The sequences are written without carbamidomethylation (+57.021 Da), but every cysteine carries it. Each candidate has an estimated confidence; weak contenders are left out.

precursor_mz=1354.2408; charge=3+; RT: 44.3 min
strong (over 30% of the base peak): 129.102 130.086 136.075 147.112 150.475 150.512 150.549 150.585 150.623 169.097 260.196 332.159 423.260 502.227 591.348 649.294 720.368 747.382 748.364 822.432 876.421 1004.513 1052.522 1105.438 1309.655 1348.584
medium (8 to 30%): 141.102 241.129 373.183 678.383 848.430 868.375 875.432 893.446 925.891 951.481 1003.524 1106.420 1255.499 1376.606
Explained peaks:
m/z 591.348: y5
m/z 129.102: y1-H2O
m/z 748.364: b6
m/z 876.421: b7
m/z 1052.522: y10
m/z 1004.513: b8
m/z 169.097: int(PA)
m/z 332.159: int(PAY)
m/z 136.075: Y immonium
m/z 822.432: y8
m/z 147.112: y1
m/z 1105.438: b19²⁺
m/z 260.196: y2
m/z 720.368: a6
m/z 423.260: y3
m/z 130.086: y1-NH3
m/z 649.294: b5
m/z 1348.584: precursor-NH3³⁺
m/z 1309.655: y13
m/z 502.227: b4
m/z 1255.499: b22²⁺
m/z 373.183: b3
m/z 848.430: a7
m/z 241.129: b2-NH3
m/z 951.481: y9
m/z 678.383: y6
m/z 141.102: int(PA-CO)
m/z 925.891: b16²⁺
m/z 868.375: b15²⁺
Assignment: TRN[Deamidated]EFVQKGEADDEDDDEDGQDNQGTVTEGSSPAYLK
Confidence in the match: almost certain
Modified residues: deamidation on N3
Intensity explained: 71%
Backbone bonds with an ion: 19 of 36
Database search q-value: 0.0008
Source protein: Protein polybromo-1 (PBRM1, Q86U86)
Position in protein: 147-183
Species: Homo sapiens
Neutral mass: 4059.701 Da

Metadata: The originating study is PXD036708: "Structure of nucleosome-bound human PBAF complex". Sample: Homo sapiens. Cleaved with trypsin. The peptide ions were fragmented by HCD; the mass spectrometer was Q Exactive.